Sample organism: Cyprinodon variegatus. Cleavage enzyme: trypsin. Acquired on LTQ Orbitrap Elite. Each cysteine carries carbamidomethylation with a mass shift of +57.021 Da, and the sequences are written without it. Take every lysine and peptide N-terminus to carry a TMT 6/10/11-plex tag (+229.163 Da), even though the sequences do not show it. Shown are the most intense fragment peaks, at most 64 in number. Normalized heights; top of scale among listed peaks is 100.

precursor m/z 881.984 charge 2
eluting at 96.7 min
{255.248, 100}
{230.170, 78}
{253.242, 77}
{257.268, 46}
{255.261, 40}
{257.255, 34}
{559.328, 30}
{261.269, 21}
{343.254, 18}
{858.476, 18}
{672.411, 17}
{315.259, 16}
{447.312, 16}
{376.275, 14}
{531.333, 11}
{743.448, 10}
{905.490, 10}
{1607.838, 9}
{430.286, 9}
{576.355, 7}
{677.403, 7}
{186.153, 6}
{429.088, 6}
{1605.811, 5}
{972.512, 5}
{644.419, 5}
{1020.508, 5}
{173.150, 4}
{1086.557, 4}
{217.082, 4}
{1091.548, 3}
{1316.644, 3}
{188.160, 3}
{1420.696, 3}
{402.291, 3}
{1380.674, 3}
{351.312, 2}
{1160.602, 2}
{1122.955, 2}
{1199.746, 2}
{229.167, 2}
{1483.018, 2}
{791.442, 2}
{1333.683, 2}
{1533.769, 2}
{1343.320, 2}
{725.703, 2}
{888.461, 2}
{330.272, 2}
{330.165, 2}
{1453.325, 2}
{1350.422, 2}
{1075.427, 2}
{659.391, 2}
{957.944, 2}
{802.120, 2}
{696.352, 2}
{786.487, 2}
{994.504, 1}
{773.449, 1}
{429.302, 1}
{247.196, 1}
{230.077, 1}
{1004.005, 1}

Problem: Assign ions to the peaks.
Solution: 230.170 [tag ion], 315.259 [a1], 330.165 [int(SEL)], 343.254 [b1], 376.275 [y1], 402.291 [a2], 429.302 [y2-H2O], 430.286 [b2], 447.312 [y2], 531.333 [a3], 559.328 [b3], 576.355 [y3], 644.419 [a4], 659.391 [y4-H2O], 672.411 [b4], 677.403 [y4], 743.448 [b5], 791.442 [y5], 858.476 [b6], 888.461 [y6-NH3], 905.490 [y6], 972.512 [b7], 1020.508 [y7], 1086.557 [b8], 1091.548 [y8], 1316.644 [b10], 1333.683 [y10], 1420.696 [y11]

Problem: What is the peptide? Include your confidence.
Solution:
1) LSELADNNTEAK - almost certain, 99%

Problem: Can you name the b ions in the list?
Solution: b1, b2, b3, b4, b5, b6, b7, b8 and b10.

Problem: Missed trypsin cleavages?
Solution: There are none.